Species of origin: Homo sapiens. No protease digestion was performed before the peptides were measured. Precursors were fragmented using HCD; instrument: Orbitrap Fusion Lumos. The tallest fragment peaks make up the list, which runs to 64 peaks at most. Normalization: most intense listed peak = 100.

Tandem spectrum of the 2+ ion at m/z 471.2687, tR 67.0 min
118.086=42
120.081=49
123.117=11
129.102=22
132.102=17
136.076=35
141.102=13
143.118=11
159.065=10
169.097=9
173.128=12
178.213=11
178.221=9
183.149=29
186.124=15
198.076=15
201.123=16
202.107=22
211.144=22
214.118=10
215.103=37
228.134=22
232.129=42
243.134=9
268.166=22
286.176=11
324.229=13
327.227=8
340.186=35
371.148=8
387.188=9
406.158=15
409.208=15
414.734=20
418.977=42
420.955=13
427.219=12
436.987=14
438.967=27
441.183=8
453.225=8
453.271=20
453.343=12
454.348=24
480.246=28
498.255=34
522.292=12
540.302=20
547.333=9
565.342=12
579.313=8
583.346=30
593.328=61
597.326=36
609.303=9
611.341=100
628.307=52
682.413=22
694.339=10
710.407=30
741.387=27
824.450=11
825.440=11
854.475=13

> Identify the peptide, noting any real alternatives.
LPIESAVNV
How sure: very high, 98%

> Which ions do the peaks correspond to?
118.086 -> y1; 232.129 -> y2; 211.144 -> b2; 324.229 -> b3; 453.271 -> b4; 540.302 -> b5; 611.341 -> b6; 710.407 -> b7; 824.450 -> b8; 214.118 -> y2-H2O; 215.103 -> y2-NH3; 522.292 -> b5-H2O; 593.328 -> b6-H2O; 183.149 -> a2; 583.346 -> a6; 682.413 -> a7; 340.186 -> internal PIE; 387.188 -> internal ESAV; 427.219 -> internal PIES; 498.255 -> internal PIESA; 597.326 -> internal PIESAV